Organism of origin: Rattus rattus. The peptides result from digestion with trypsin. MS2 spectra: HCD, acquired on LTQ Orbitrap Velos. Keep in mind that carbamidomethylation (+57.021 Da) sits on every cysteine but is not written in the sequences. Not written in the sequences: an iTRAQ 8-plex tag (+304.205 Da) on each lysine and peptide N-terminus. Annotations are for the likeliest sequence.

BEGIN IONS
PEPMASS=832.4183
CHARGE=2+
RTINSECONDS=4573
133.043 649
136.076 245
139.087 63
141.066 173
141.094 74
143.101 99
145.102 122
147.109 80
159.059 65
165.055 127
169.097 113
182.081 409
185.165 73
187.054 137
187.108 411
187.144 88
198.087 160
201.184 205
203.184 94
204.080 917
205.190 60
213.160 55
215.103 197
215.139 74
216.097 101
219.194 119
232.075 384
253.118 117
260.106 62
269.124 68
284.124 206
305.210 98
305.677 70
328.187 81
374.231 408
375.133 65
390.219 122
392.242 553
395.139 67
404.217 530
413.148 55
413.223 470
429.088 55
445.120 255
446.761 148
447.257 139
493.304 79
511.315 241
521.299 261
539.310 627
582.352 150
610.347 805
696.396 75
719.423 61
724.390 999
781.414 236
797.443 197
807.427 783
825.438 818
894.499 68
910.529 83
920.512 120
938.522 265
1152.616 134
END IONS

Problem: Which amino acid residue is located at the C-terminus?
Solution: The residue is tyrosine (Y).

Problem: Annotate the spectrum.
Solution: {"y1 +Y": 182.081, "y2 +A": 253.118, "y3 +C": 413.148, "b1 +S": 392.242, "b2 +F": 539.310, "b3 +A": 610.347, "b4 +N": 724.390, "b5 +T": 825.438, "b6 +L": 938.522, "b8 +VD": 1152.616, "y3-H2O": 395.139, "b2-H2O": 521.299, "b5-H2O": 807.427, "b6-H2O": 920.512, "a2": 511.315, "a3": 582.352, "a4": 696.396, "a5": 797.443, "a6": 910.529, "internal-LV-CO": 185.165, "internal-VD-CO": 187.108, "internal-TL-CO": 187.144, "internal-NT-H2O": 198.087, "internal-CA-CO": 204.080, "internal-LV": 213.160, "internal-VD": 215.103, "internal-TL": 215.139, "internal-NT": 216.097, "internal-CA": 232.075, "internal-VC": 260.106, "internal-LVD": 328.187, "internal-DVC": 375.133, "immonium C(cam)": 133.043, "immonium Y": 136.076, "tag ion": 305.210}

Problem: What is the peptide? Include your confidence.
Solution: SFANTLVDVCAY (prob. 0.99)

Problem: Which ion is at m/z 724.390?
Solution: Peak at m/z 724.390, assigned b4: the first 4 residues (SFAN), charge 1+.